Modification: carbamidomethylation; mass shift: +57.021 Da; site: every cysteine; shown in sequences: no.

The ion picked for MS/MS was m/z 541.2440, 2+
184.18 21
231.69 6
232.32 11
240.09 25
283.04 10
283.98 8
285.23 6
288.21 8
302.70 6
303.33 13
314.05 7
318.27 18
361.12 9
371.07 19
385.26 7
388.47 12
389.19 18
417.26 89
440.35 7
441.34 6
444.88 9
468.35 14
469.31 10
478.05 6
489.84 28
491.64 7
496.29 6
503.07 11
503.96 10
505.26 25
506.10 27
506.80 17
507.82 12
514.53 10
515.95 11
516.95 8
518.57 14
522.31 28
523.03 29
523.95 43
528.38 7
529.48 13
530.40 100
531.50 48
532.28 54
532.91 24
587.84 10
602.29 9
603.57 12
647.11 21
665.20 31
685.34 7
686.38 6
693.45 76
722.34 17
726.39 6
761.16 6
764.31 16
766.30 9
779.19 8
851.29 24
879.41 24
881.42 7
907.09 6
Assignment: SDDAYLNQR
Confidence in the match: 99%
Modifications: none
Theoretical neutral mass: 1080.4836 Da
Precursor error: -9.4 ppm
Share of listed intensity explained: 40%
Cleavages seen: 6 of 8
Observed mass: 1080.473 Da
Stretches of unproven order: S1-D2, Q8-R9
Fragment assignments: {"y_2": 303.33, "y_3": 417.26, "y_4": 530.40, "y_5": 693.45, "y_6": 764.31, "y_7": 879.41, "y_7++": 440.35, "b_3": 318.27, "b_4": 389.19, "b_6": 665.20, "b_7": 779.19, "b_4-H2O": 371.07, "prec-H2O++": 532.28}

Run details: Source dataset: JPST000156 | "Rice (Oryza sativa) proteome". Taxonomy: Oryza sativa. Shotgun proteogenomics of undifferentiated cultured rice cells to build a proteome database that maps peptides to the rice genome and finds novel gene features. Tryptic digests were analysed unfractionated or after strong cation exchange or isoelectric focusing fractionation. Tryptic digests of cultured rice cell proteins, optionally fractionated by SCX or IEF; nanoLC-MS/MS on an LTQ Orbitrap hybrid ion trap-orbitrap. Experimental condition: material: undifferentiated cultured cells; extract: tryptic digest; fraction: IEF fraction 1. The digestion used trypsin. Instrument for these spectra: LTQ Orbitrap. The fragment scans are low resolution (about ±0.5 m/z).